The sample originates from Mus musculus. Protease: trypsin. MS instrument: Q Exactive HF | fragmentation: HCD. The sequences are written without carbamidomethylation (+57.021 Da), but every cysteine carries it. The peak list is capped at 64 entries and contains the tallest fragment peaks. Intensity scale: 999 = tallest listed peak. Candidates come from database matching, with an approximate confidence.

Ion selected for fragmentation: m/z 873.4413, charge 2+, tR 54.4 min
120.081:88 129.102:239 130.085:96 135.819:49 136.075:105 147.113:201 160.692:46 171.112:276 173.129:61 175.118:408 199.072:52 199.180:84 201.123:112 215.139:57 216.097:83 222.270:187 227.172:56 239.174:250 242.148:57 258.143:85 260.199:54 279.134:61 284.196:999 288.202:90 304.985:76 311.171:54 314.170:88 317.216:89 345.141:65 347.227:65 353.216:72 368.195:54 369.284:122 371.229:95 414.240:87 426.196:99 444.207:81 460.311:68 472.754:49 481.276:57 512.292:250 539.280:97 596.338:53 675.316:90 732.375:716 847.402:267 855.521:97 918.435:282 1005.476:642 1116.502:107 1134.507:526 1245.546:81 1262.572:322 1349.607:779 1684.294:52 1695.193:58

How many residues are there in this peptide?
16 amino acid residues.

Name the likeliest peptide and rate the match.
* LGLLSQESADGYSHLR (0.99)

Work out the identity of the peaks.
b3 at 284.196, y12 at 1349.607, y6 at 732.375, y9 at 1005.476, y10 at 1134.507, y1 at 175.118, y11 at 1262.572, y8 at 918.435, b2 at 171.112, y7 at 847.402, y4 at 512.292, internal-LS at 201.123, y10-H2O at 1116.502, imm. Y at 136.075, internal-GLLS at 371.229, y12^2 at 675.316, y2 at 288.202, internal-SQ at 216.097, y11-NH3 at 1245.546, internal-SQE at 345.141, internal-LS-CO at 173.129

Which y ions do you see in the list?
y1, y2, y4, y6, y7, y8, y9, y10, y11 and y12.

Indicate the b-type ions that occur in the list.
b2 and b3.

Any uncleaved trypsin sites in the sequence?
None present.